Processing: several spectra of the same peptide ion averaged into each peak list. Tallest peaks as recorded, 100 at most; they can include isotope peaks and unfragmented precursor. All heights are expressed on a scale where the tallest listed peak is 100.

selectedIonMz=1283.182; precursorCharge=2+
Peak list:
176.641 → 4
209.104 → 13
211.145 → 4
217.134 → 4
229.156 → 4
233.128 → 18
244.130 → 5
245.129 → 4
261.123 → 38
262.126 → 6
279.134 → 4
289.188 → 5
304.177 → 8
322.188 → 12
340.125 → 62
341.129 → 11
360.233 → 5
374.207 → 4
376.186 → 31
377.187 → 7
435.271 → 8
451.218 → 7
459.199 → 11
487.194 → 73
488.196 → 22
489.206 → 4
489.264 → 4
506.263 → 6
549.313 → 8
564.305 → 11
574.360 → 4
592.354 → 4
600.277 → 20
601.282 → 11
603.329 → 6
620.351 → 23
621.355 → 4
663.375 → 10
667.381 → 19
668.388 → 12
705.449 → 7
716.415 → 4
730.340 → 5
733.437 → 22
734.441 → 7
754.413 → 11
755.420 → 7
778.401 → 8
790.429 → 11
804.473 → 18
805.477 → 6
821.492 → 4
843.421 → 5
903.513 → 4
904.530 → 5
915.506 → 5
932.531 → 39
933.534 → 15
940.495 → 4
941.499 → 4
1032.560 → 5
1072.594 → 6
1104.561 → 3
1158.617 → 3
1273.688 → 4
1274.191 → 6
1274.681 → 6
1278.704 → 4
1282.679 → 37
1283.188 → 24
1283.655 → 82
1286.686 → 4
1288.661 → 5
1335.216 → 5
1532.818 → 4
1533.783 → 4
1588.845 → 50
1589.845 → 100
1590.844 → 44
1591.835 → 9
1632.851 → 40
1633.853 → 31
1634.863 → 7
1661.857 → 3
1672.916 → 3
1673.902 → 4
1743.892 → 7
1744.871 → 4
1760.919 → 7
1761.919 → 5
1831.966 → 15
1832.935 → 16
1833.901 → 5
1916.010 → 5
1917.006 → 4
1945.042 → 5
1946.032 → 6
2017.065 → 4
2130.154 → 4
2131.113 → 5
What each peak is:
289.188	y3
360.233	y4
574.360	y6
790.429	y8
903.513	y9
1032.560	y10
1832.935	y17
2017.065	y19
2131.113	y20
209.104	b2
322.188	b3
435.271	b4
549.313	b5
620.351	b6
733.437	b7
804.473	b8
932.531	b9
1158.617	b11
1286.686	b12
1533.783	b14
1743.892	y16-H2O
1744.871	y16-NH3
304.177	b3-H2O
603.329	b6-NH3
716.415	b7-NH3
915.506	b9-NH3
592.354	a6
705.449	a7
904.530	a9
1283.188	parent^2
376.186	int QF[Deamidated]V
377.187	int QF[Deamidated]V M+1
621.355	b6 M+1
734.441	b7 M+1
805.477	b8 M+1
933.534	b9 M+1
Proposed peptide: HALLNAIAQPEQF[Deamidated]VEISETLAAAK
Confidence: secure
Modified residues: deamidation on F13; Matched intensity: 28%; Bonds covered: 16 of 23; Protein match: Formate dehydrogenase, nitrate-inducible, major subunit (fdnG, P24183); Location: 907-930; Stretches of unproven order: H1-A2, P10-E11, F13-V14, S17-E18, T19-L20, A22-K24

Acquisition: Sample: Escherichia coli. Fragmentation technique: HCD.